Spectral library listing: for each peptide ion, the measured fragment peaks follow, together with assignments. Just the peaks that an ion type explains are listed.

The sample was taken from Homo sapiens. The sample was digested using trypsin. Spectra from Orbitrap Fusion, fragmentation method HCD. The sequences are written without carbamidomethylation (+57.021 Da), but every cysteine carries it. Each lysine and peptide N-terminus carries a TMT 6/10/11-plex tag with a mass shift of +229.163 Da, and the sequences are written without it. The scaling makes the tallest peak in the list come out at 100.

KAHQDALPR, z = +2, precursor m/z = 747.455
-----
(175.119, 9) y1
(230.170, 14) tag ion
(255.145, 16) y2-NH3
(272.172, 16) y2
(385.257, 3) y3
(456.293, 100) y4
(519.809, 22) b5++
(554.292, 3) y5-NH3
(555.327, 21) b6++
(559.435, 3) a1
(571.321, 4) y5
(587.429, 17) b1
(602.866, 2) b7-H2O++
(611.869, 38) b7++
(630.472, 2) a2
(658.467, 6) b2
(699.380, 4) y6
(738.447, 10) parent-H2O++
(738.942, 35) parent-NH3++
(795.526, 7) b3
(836.438, 10) y7
(907.476, 16) y8
(923.589, 4) b4
(1038.611, 86) b5
(1109.649, 10) b6
(1194.734, 6) a7
(1222.734, 17) b7
-----
Posterior probability: 99%

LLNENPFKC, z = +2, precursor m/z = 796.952
-----
(120.081, 4) immonium F
(230.170, 100) tag ion
(315.259, 28) a1
(343.254, 60) b1
(428.342, 6) a2
(456.338, 26) b2
(536.306, 22) y2
(542.387, 4) a3
(570.382, 19) b3
(671.430, 10) a4
(683.374, 9) y3
(699.423, 31) b4
(707.926, 57) b8++
(716.432, 4) int NPFK
(780.428, 83) y4
(785.471, 11) a5
(788.426, 39) parent-NH3++
(813.467, 57) b5
(877.447, 5) y5-NH3
(894.472, 33) y5
(1005.499, 4) y6-H2O
(1023.516, 15) y6
(1057.591, 13) b7
(1137.555, 36) y7
(1250.639, 38) y8
-----
Posterior probability: 99%

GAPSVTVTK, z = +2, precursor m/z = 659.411
-----
(230.170, 58) tag ion
(259.197, 3) a1
(287.191, 18) b1
(330.233, 37) a2
(358.229, 83) b2
(376.275, 30) y1
(455.283, 2) b3
(477.324, 30) y2
(480.801, 2) y7++
(514.319, 3) a4
(542.314, 11) b4
(576.392, 17) y3
(613.387, 11) a5
(623.373, 2) b5-H2O
(641.383, 19) b5
(650.408, 16) parent-H2O++
(677.440, 32) y4
(742.431, 21) b6
(776.507, 8) y5
(813.503, 4) a7
(823.490, 4) b7-H2O
(841.499, 19) b7
(863.540, 9) y6
(942.545, 12) b8
(960.593, 100) y7
(1031.634, 9) y8
-----
Posterior probability: 99%